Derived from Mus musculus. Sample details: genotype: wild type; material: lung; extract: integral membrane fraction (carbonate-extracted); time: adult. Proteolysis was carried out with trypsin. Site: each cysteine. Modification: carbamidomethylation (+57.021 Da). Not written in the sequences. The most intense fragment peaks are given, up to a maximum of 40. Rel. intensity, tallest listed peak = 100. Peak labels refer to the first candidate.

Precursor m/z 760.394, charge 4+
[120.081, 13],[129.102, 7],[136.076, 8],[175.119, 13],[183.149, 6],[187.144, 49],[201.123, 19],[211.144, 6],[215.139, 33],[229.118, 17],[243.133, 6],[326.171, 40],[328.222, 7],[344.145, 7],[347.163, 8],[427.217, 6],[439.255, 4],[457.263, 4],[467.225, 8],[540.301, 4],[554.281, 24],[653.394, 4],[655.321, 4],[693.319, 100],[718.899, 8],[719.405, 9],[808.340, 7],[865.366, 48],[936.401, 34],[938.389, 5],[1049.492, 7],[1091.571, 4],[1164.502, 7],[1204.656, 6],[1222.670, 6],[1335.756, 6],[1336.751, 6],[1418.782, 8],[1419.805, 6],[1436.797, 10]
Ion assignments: {"immonium Y": 136.08, "y1": 175.12, "PL-CO internal": 183.15, "a2": 187.14, "SL internal": 201.12, "PL internal": 211.14, "b2": 215.14, "LD internal": 229.12, "LE internal": 243.13, "PLD internal": 326.17, "b3": 328.22, "DID internal": 344.15, "y5++": 347.16, "LDTP internal": 427.22, "b4-H2O": 439.26, "b4": 457.26, "y3": 467.23, "b5-H2O": 540.30, "PLDID internal": 554.28, "b6-H2O": 653.39, "y5": 693.32, "b13++": 718.90, "b13++ M+1": 719.41, "y6": 808.34, "y7": 865.37, "y8": 936.40, "y9": 1049.49, "y10": 1164.50, "b12": 1335.76, "b12 M+1": 1336.75, "b13-H2O": 1418.78, "b13": 1436.80}
Possible peptides:
- TLLETLLVHSLDTPLDIDIAGDPEYER (0.98)
Chemical formula: C135H216N32O47
Theoretical neutral mass: 3037.5496 Da
Bonds covered: 13 of 26
Source protein: Protocadherin 1 (Pcdh1, F7BJK1)
Observed mass: 3037.547 Da
Residues the ladder does not order: T1-L2, T5-D12, P14-I17, P23-E24, Y25-E26